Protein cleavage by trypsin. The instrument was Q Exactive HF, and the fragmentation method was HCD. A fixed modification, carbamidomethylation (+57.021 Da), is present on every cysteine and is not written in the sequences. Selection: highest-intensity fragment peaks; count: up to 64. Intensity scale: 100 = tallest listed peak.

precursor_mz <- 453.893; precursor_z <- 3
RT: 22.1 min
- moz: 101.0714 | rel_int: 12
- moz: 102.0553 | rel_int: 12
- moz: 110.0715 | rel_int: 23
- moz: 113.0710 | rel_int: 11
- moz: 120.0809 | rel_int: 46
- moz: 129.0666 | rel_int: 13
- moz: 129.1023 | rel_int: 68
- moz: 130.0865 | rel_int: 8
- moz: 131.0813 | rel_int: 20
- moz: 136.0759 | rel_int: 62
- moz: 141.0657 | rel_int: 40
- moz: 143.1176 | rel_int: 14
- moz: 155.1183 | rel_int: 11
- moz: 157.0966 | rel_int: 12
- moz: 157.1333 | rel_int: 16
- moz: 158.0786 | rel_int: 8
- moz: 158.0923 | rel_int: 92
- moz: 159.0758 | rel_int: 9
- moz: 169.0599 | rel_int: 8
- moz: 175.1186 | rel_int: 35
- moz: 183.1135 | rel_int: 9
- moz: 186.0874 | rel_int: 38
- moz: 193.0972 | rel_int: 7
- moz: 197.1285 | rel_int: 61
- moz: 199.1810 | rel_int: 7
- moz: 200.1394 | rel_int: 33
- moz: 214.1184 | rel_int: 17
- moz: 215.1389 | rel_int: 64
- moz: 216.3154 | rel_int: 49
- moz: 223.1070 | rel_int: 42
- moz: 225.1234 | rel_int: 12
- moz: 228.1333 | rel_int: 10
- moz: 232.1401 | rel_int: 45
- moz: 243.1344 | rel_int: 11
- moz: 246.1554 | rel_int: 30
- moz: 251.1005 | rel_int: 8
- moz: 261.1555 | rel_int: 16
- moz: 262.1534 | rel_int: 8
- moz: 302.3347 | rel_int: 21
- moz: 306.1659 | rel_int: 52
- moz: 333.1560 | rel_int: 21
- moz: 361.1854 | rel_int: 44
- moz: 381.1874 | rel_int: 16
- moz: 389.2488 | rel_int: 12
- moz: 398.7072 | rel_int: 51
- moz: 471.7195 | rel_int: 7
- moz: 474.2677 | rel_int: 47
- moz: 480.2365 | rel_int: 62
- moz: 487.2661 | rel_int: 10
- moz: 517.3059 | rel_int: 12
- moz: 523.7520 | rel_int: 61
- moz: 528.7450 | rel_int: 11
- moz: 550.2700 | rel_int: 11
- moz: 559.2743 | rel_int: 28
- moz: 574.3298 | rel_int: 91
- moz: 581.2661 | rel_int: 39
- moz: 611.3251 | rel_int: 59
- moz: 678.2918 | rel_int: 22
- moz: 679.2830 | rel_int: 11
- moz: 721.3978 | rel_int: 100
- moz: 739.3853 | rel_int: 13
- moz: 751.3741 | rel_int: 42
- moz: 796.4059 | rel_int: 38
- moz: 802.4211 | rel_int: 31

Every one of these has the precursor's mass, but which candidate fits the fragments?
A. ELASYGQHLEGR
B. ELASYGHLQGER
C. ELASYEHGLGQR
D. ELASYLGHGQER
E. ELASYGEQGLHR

ELASYGQHLEGR (A). Matched ions (b and y): 13 for A, 9 for B, 7 for C, 7 for D and 8 for E.

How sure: confident, 99%
Ion assignments: y1-NH3 158.0923 | a2 215.1389 | y8(2+) 480.2365 | Y immonium 136.0759 | y9(2+) 523.7520 | y5 611.3251 | y5(2+) 306.1659 | y7(2+) 398.7072 | y4 474.2677 | y2 232.1401 | y3 361.1854 | int(SY-CO) 223.1070 | int(AS-H2O) 141.0657 | y7 796.4059 | y1 175.1186 | y10(2+) 559.2743 | H immonium 110.0715 | int(AS-CO) 131.0813 | y6 739.3853 | a1 102.0553 | b2-H2O 225.1234 | Q immonium 101.0714 | b2 243.1344 | y10-H2O(2+) 550.2700 | int(AS) 159.0758 | int(SY) 251.1005 | y8-NH3(2+) 471.7195
Probable second peptide in the scan: NAFGQTLR, 2+, precursor 453.74. Ions: b2 186.0874 | b3 333.1560 | y3 389.2488 | y4 517.3059 | y5 574.3298 | y6 721.3978